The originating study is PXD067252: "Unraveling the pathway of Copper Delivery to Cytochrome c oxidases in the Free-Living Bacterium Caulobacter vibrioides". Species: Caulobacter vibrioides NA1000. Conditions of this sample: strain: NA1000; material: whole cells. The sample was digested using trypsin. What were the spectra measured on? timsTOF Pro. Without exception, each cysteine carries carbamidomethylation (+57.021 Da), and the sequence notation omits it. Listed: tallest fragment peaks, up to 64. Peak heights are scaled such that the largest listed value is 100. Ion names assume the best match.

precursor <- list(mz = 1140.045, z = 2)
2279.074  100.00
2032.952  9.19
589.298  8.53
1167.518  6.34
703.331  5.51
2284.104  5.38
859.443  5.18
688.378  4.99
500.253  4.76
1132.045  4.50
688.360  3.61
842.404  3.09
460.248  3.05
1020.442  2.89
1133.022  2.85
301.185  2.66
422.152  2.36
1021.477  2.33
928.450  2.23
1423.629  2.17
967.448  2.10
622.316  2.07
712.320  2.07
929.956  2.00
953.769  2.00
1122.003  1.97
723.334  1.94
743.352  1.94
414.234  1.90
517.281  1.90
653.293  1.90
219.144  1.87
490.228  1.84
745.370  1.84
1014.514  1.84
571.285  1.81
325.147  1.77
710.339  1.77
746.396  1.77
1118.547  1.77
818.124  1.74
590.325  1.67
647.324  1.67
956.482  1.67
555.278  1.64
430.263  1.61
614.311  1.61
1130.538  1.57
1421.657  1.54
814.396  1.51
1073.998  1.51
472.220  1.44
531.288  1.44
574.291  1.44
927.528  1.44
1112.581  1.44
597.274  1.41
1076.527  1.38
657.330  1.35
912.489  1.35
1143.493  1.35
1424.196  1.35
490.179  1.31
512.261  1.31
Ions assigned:
- 531.288: y5
- 703.331: y7 +GD
- 1020.442: y10 +DMA
- 1167.518: y11 +F
- 967.448: y20(2+)
- 2032.952: y21 +V
- 460.248: b5
- 589.298: b6 +E
- 688.360: b7 +V
- 859.443: b9 +GN
- 956.482: b10 +P
- 1112.581: b12 +GV
- 653.293: y13-H2O(2+)
- 571.285: b6-H2O
- 842.404: b9-NH3
- 2279.074: precursor
Candidate: VFVGGEVGNPGVFDMAGDGDALR (high, 99%)
Modifications: none | Elemental formula: C99H151N27O33S | Matched intensity: 62% | Bonds covered: 11 of 22 | Species: Caulobacter vibrioides | Precursor neutral mass: 2278.075 Da | Residues whose order the peaks leave open: V1-F2, G8-N9, G11-V12, D14-A16, G17-D18, G19-R23